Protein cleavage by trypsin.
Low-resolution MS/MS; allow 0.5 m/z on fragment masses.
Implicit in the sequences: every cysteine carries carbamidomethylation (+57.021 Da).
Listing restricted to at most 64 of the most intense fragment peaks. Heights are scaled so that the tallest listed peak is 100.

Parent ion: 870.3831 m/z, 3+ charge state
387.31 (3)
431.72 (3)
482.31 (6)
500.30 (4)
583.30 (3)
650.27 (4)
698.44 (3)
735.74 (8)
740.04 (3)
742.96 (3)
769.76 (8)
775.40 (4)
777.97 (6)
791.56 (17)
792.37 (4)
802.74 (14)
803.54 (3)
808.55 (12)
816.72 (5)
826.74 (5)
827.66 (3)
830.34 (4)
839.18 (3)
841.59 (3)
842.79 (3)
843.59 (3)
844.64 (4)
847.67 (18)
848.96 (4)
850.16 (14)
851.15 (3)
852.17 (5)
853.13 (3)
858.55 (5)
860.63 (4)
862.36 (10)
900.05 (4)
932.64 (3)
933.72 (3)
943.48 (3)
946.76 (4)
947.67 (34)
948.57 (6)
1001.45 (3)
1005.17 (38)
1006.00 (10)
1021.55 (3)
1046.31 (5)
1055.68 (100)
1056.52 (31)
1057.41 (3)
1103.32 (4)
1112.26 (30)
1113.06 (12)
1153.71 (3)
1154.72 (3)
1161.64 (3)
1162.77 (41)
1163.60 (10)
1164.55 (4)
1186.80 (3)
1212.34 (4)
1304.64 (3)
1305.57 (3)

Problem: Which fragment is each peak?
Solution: y5 = 650.27; y7 = 862.36; y13++ = 777.97; y16++ = 947.67; y17++ = 1005.17; y18++ = 1055.68; y19++ = 1112.26; y20++ = 1162.77; y21+++ = 808.55; b4 = 387.31; b5 = 500.30; y19-H2O+++ = 735.74; b5-H2O = 482.31; b6-H2O = 583.30; y21-H2O+++ or y21-NH3+++ = 802.74

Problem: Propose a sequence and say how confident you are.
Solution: ADVTLTDPLEAFCKDAPDADECR
Reliability: 99%

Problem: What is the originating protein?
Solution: Calvin cycle protein CP12, chloroplastic (CP12, A6Q0K5), residues 81 to 103 (other genes whose proteins hold it: 1).